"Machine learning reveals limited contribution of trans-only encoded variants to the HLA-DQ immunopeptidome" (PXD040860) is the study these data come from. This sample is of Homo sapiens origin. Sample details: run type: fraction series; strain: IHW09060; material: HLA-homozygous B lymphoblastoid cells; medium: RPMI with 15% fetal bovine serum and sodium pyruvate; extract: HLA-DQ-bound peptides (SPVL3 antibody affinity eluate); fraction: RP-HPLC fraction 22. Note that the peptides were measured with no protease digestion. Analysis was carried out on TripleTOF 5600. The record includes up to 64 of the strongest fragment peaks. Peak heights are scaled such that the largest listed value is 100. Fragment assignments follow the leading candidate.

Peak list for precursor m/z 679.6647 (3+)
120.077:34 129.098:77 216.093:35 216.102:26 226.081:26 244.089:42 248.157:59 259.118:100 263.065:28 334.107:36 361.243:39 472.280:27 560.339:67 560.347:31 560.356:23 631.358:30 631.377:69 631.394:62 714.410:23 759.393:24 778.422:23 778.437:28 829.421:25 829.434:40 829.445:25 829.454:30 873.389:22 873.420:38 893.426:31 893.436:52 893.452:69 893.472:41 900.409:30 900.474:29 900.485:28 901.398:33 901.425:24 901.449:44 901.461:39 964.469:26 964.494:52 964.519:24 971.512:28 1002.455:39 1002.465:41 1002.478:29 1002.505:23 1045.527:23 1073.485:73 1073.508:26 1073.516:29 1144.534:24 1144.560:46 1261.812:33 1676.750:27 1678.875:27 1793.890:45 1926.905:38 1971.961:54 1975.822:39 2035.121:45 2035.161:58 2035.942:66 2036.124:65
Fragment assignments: [(216.102, "a(2)"), (226.081, "b(2)-H2O"), (244.089, "b(2)"), (248.157, "y(2)"), (334.107, "int. ADM(+15.99)"), (361.243, "y(3)"), (472.280, "y(4)-NH3"), (560.339, "y(5)"), (631.377, "y(6)"), (714.410, "y(7)-CH4SO"), (778.422, "y(7)"), (829.445, "y(8)-CH4SO"), (873.420, "a(7)"), (893.436, "y(8)"), (900.474, "y(9)-CH4SO"), (901.425, "b(7)"), (964.469, "y(9)"), (971.512, "y(10)-CH4SO"), (1002.465, "b(8)"), (1073.508, "b(9)"), (1144.534, "b(10)"), (1676.750, "b(15)"), (1678.875, "y(15)"), (1793.890, "y(16)")]
Possible sequences: {"NEDLRSWTAADM(+15.99)AAQITK": "high"}
Modified residues: oxidation on M12; Elemental formula: C85H137N25O31S; Calculated mass: 2035.9633 Da; Error: +4.4 ppm; Bonds covered: 11 of 17; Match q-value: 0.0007; Measured neutral mass: 2035.972 Da